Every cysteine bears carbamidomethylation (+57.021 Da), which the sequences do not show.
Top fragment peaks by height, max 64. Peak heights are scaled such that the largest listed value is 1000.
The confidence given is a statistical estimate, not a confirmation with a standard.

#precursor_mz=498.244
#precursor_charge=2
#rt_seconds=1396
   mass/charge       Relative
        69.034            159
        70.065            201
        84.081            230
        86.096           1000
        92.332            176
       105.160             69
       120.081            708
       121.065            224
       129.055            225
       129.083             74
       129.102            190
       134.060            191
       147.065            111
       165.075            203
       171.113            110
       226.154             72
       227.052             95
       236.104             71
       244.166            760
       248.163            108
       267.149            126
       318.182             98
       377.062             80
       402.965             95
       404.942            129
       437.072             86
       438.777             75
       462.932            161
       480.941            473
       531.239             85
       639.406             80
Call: LGFFDGDPK (prob. 0.99)
Mods: none | Molecular formula: C47H66N10O14 | Calculated monoisotopic mass: 994.4760 Da | Bonds covered: 4 of 8
Fragment matches: Imm-L/I at 86.10, y2+ at 244.17, Imm-F at 120.08, Imm-K-NH3 at 84.08, Imm-P at 70.07, y1-H2O+ at 129.10, b2+ at 171.11, b3+ at 318.18, y5+ at 531.24, y2-H2O+ at 226.15

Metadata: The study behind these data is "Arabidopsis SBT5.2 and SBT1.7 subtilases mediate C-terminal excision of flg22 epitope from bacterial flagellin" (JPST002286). Apoplastic fluid or o-chlorophenol-extracted culture medium proteins (or gel pieces) reduced with TCEP, alkylated, Lys-C/trypsin digested, C18 desalted; flagellin digests extracted without trypsin. Nano-LC C18, Q Exactive DDA, HCD top10. Sample details: organism: Arabidopsis thaliana; strain: Columbia; material: native 2D gel piece of submerged culture medium; genotype: wild type; medium: B5 liquid medium with 1% sucrose; extract: in-gel Lys-C/trypsin digest. Proteins were subjected to digestion with trypsin. Acquisition: HCD on Q Exactive.